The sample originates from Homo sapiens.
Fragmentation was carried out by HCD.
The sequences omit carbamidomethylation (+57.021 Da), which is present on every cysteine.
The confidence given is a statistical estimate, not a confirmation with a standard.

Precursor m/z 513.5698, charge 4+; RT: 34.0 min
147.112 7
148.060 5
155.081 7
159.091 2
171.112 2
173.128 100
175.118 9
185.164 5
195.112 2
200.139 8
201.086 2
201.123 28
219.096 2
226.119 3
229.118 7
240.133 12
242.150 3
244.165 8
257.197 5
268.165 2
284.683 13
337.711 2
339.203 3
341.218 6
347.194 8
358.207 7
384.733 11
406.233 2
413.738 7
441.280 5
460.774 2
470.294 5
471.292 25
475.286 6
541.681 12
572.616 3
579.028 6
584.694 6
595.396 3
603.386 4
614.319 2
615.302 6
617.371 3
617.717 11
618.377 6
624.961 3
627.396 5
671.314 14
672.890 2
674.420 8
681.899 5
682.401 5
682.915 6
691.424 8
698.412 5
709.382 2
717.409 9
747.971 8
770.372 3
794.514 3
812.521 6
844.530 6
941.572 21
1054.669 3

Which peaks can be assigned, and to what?
148.060 -> y1+ +E, 219.096 -> y2+ +A, 347.194 -> y3+ +K, 475.286 -> y4+ +K, 603.386 -> y5+ +K, 674.420 -> y6+ +A, 337.711 -> y6++, 844.530 -> y8+ +GI, 941.572 -> y9+ +P, 471.292 -> y9++, 1054.669 -> y10+ +L, 627.396 -> y12++ +AK, 691.424 -> y13++ +Q, 747.971 -> y14++ +I, 541.681 -> y15+++ +K, 584.694 -> y16+++ +E, 617.717 -> y17+++ +V, 201.123 -> b2+ +SI, 201.086 -> y2-H2O+, 682.915 -> y13-NH3++, 173.128 -> a2+, 155.081 -> internal PG, 171.112 -> internal GI, 200.139 -> internal AK, 229.118 -> internal VE, 242.150 -> internal IQ, 257.197 -> internal KK, 268.165 -> internal LPG, 339.203 -> internal PGIA, 441.280 -> internal KIQA, 470.294 -> internal IVEK

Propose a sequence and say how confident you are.
SIVEKIQAKLPGIAKKKAE 99%

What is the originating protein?
Reticulon-3 (RTN3, O95197), residues 1014 to 1032.

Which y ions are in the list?
y1, y2, y3, y4, y5, y6, y8, y9, y10, y12, y13, y14, y15, y16 and y17.

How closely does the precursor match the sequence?
The error is -0.6 ppm relative to the theoretical m/z of 513.5701.

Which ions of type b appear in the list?
b2.